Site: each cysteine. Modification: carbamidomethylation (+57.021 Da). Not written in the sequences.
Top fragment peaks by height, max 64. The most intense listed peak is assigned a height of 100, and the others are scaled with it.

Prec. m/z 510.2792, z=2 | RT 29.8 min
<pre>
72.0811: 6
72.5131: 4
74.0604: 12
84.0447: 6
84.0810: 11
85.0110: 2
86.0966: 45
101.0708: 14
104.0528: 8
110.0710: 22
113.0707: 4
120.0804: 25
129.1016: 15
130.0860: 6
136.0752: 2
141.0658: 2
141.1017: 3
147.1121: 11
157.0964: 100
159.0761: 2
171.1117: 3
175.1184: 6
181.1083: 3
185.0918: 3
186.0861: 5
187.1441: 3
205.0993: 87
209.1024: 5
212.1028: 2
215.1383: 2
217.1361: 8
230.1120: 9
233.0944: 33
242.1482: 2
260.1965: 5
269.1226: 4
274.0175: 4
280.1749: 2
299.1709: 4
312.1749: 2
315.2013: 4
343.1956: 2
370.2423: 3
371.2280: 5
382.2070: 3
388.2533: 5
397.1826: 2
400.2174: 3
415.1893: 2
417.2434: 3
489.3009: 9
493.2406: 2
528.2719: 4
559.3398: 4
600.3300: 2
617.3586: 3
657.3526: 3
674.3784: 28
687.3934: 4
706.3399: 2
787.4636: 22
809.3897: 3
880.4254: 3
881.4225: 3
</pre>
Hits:
* TMLGQTQLK | very strong, 99%
Elemental formula: C43H78N12O14S; Precursor mass error: -4.2 ppm; Explained intensity: 59%; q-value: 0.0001; Protein's organism: Nitrospira moscoviensis; Order taken from the database: T1-M2
Fragment assignments: a1 at 74.0604 | Imm-Q-NH3 at 84.0447 | Imm-K-NH3 at 84.0810 | Imm-L/I at 86.0966 | Imm-Q at 101.0708 | Imm-M at 104.0528 | y1-H2O at 129.1016 | y1-NH3 at 130.0860 | y1 at 147.1121 | internal-LG at 171.1117 | internal-GQ at 186.0861 | a2 at 205.0993 | internal-QT-H2O at 212.1028 | internal-QT at 230.1120 | b2 at 233.0944 | internal-QL at 242.1482 | y2 at 260.1965 | internal-LGQ at 299.1709 | internal-TQL at 343.1956 | y3-H2O at 370.2423 | y3-NH3 at 371.2280 | y3 at 388.2533 | internal-LGQT at 400.2174 | internal-GQTQ at 415.1893 | y4 at 489.3009 | y5-NH3 at 600.3300 | y5 at 617.3586 | y6-NH3 at 657.3526 | y6 at 674.3784 | y7 at 787.4636

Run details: Organism: Nitrospira moscoviensis. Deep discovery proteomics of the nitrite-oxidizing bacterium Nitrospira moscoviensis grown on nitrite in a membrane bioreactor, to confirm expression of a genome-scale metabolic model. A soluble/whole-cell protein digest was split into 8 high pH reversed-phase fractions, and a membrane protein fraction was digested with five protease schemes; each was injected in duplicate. Sample details: run type: fraction series; strain: M-1; genome: NZ_CP011801.1; material: cells; medium: NOB mineral salts medium with nitrite; setting: membrane bioreactor, steady state; extract: soluble protein fraction, high pH reversed-phase fractionated; fraction: high pH fraction 4. The enzyme used for digestion was trypsin. Tandem mass spectra were obtained on Q Exactive.